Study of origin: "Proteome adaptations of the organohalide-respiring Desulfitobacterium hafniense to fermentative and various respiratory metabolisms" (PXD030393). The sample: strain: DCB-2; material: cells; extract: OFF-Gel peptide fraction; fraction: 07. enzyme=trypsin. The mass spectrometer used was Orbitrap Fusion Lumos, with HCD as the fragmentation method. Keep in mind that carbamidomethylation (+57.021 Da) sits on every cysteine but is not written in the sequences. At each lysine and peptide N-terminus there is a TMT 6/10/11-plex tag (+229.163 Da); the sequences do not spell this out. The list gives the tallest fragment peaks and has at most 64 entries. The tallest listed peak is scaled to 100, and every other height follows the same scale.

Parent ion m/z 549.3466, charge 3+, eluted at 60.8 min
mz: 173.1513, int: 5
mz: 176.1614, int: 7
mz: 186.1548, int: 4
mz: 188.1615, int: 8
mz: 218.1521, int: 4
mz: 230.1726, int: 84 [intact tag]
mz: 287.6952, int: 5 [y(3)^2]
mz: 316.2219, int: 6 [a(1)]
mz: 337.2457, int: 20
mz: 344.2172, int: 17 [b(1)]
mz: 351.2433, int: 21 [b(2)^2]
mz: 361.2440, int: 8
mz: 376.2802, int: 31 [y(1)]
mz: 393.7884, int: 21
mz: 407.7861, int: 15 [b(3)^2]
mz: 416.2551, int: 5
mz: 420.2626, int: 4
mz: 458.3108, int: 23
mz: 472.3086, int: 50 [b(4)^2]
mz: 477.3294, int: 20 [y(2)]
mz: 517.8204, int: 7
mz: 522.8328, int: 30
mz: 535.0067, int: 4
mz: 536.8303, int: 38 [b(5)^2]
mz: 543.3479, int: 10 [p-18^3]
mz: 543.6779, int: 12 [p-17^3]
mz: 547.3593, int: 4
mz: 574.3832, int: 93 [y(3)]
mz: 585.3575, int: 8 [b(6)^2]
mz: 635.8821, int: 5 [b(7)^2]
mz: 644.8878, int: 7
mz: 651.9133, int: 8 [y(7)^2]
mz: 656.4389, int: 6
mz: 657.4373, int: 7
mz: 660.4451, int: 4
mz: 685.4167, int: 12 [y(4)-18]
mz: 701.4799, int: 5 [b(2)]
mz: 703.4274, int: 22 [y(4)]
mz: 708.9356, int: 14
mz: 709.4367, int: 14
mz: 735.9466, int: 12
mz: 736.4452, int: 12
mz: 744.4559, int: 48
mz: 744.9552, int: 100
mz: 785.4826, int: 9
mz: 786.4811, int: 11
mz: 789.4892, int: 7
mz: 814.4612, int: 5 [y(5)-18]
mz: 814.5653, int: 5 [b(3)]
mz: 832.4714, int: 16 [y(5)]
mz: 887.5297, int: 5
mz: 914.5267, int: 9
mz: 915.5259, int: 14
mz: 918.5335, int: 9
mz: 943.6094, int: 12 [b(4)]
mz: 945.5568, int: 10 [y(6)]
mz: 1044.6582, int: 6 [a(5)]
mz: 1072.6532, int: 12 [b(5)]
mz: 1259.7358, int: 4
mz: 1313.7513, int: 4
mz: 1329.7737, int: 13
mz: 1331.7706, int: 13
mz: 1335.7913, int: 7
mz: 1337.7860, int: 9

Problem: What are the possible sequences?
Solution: NKLEEPTK [almost certain]

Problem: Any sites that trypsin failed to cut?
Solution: Uncut after K2; total 1.

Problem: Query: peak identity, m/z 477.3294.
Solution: Assignment for m/z 477.3294: y(2), i.e. the last 2 residues (TK), charge 1+.